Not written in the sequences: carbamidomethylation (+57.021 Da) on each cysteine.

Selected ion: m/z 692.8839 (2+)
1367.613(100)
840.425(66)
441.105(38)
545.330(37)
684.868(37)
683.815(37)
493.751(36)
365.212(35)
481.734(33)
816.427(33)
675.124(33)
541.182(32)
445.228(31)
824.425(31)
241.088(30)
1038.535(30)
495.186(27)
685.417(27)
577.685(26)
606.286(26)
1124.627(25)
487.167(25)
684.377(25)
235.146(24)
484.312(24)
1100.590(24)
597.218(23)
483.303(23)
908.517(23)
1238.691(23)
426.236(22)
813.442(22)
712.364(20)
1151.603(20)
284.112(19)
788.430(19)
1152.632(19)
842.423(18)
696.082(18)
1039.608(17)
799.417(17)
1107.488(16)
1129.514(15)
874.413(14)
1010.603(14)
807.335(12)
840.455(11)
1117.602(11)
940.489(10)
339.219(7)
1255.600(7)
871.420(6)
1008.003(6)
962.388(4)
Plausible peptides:
  RQVVDNQPTISK | secure
Modifications: none
Elemental formula: C58H101N19O20
Explained intensity: 18%
Bond coverage: 6 of 11
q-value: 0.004
Measured neutral mass: 1383.753 Da
Residues the ladder does not order: R1-Q2, D5-N6, P8-T9, S11-K12
Identified fragments: 545.330 -> y5, 1100.590 -> y10, 483.303 -> b4, 712.364 -> b6, 840.425 -> b7, 1038.535 -> b9, 1151.603 -> b10, 684.377 -> precursor-17^2+

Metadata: Protease: trypsin. MS instrument: timsTOF Pro.